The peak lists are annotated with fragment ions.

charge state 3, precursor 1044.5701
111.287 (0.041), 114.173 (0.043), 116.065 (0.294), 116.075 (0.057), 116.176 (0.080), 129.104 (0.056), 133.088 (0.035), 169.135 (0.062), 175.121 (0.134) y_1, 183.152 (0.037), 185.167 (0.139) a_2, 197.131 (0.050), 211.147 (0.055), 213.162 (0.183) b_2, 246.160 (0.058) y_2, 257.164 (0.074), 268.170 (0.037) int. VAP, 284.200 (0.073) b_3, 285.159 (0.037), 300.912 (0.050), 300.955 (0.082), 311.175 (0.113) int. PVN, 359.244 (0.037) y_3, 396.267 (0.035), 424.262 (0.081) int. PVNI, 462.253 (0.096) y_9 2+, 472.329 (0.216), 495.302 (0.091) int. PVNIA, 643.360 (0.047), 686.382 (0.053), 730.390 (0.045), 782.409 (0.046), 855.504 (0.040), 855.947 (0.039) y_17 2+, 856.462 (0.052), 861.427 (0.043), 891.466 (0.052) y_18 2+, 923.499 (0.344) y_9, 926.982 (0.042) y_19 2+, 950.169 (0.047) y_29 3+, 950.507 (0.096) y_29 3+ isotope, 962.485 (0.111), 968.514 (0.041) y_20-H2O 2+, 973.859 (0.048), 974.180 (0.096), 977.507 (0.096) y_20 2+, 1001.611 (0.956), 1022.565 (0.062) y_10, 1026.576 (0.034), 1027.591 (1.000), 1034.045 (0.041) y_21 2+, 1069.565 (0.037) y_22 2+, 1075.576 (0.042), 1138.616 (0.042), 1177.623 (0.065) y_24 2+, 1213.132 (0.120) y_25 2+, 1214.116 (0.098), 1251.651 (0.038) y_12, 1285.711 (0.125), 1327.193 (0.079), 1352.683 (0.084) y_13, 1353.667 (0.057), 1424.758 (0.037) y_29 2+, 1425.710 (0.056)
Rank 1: IVAPVNIASEAITAAGSTITNDVPGHAMAIAR 0.99
Modifications: none; Bonds covered: 17 of 31; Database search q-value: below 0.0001; Source protein: Bifunctional protein GlmU (glmU, A0AB35G1A0); Residues: 410-441; Species: Leuconostoc gelidum; Precursor neutral mass: 3130.688 Da; Residues whose order the peaks leave open: I1-V2, P4-I7, S9-E10, G16-I19, N21-D22, P24-A29

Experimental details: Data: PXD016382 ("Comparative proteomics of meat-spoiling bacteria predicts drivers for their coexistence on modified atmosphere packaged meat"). The proteins underwent trypsin digestion. The fragmentation method was HCD, and the measurements were made on Q Exactive HF-X.